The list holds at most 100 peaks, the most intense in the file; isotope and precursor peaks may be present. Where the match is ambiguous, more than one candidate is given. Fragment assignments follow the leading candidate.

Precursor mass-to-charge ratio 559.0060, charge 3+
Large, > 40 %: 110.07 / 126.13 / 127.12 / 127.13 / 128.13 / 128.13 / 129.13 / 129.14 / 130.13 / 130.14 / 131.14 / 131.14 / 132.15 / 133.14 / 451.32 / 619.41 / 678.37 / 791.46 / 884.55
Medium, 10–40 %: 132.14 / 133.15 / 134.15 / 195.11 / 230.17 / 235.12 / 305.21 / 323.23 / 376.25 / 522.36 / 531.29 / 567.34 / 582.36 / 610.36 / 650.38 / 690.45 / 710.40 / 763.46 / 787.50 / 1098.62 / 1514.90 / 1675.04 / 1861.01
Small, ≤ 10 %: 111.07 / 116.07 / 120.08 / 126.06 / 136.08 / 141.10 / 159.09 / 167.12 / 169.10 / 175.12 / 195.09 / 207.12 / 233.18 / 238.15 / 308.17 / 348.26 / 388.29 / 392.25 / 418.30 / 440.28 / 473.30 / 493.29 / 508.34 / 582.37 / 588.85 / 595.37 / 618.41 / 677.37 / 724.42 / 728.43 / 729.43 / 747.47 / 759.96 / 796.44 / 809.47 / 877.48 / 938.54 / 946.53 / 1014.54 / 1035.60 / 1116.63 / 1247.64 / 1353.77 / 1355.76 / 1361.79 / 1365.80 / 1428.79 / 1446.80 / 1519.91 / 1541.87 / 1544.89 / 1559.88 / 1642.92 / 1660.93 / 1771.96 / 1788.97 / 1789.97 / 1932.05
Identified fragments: [(451.32, "y1"), (522.36, "y2"), (619.41, "y3"), (690.45, "y4"), (787.50, "y5"), (884.55, "y6"), (392.25, "b1"), (493.29, "b2"), (678.37, "b4"), (791.46, "b5"), (650.38, "a4"), (763.46, "a5"), (141.10, "internal-PA-CO"), (167.12, "internal-PP-CO"), (169.10, "internal-PA"), (195.11, "internal-PP"), (305.21, "intact tag"), (126.13, "tag reporter"), (127.12, "tag reporter"), (127.13, "tag reporter"), (128.13, "tag reporter"), (128.13, "tag reporter"), (129.13, "tag reporter"), (129.14, "tag reporter"), (130.13, "tag reporter"), (130.14, "tag reporter"), (131.14, "tag reporter"), (131.14, "tag reporter"), (132.14, "tag reporter"), (132.15, "tag reporter"), (133.14, "tag reporter"), (133.15, "tag reporter"), (134.15, "tag reporter")]
First choice: (+304.21)-STGQLPPAPAK(+304.21)
Reliability: 99%
Precursor mass error: +0.0 ppm
Explained intensity: 72%
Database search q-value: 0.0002
Protein: Protein piccolo (Pclo, Q9JKS6)
Neutral mass: 1673.996 Da
Order not shown by the fragments: G3-Q4

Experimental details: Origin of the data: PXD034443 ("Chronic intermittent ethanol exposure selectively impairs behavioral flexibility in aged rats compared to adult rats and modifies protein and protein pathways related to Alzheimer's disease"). The origin of the sample is Rattus norvegicus. The sample: material: hippocampus; time: young adult (8 weeks old at start); tmt mix: ethanol gavage and water gavage rats; fraction: 7. The digest was prepared with trypsin. Acquisition was done on Q Exactive HF.